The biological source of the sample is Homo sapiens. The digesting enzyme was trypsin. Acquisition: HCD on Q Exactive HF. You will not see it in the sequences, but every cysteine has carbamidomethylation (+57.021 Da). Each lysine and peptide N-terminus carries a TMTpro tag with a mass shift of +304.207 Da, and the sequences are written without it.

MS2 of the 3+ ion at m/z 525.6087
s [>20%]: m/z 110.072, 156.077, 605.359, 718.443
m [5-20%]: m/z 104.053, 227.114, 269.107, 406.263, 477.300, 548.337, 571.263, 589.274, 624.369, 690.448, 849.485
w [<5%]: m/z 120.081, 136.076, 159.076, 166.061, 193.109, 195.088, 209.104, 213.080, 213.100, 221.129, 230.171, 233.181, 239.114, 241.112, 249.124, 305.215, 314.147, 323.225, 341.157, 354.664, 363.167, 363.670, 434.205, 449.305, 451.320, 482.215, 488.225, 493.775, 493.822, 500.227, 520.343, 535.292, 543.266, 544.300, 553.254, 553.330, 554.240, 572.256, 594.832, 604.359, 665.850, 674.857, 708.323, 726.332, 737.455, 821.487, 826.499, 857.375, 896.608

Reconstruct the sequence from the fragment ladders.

Charge 3+ and m/z 525.6087 put the neutral mass of the precursor at 1573.804 Da.

The y series goes from the C-terminus, and its starting value is water plus a proton (19.018):
y1 156.077: +137.059 = H
y2 227.114: +71.037 = A
y3 341.157: +114.043 = N
y4 488.225: +147.068 = F
y5 589.274: +101.049 = T
y6 726.332: +137.058 = H
y7 857.375: +131.043 = M
Subtracting the last y ion from MH+: 717.44 = residues not identified by this step

Stepping through the b ions from the N-terminus, beginning from a proton (1.007):
b1 406.263: +405.256 = T with the terminal +304.21
b2 477.300: +71.037 = A
b3 548.337: +71.037 = A
b4 605.359: +57.022 = G
b5 718.443: +113.084 = L/I
b6 849.485: +131.042 = M

The match is the peptide TAAGLMHTFNAH. Its calculated mass is 1573.800 Da. The ladders do not distinguish L from I.

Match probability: 99%
Ion assignments:
104.053  M immonium
110.072  H immonium
120.081  F immonium
156.077  y1
209.104  y2-H2O
221.129  internal TF-CO
227.114  y2
239.114  internal HT
241.112  internal MH-CO
249.124  internal TF
269.107  internal MH
305.215  tag ion
341.157  y3
354.664  y6-H2O^2
363.167  internal TFN
363.670  y6^2
406.263  b1
434.205  internal TFNA
449.305  a2
477.300  b2
488.225  y4
493.775  b7^2
500.227  internal HTFN
520.343  a3
535.292  b8-H2O^2
544.300  b8^2
548.337  b3
571.263  y5-H2O
589.274  y5
605.359  b4
665.850  b10-H2O^2
674.857  b10^2
690.448  a5
708.323  y6-H2O
718.443  b5
726.332  y6
821.487  a6
849.485  b6
857.375  y7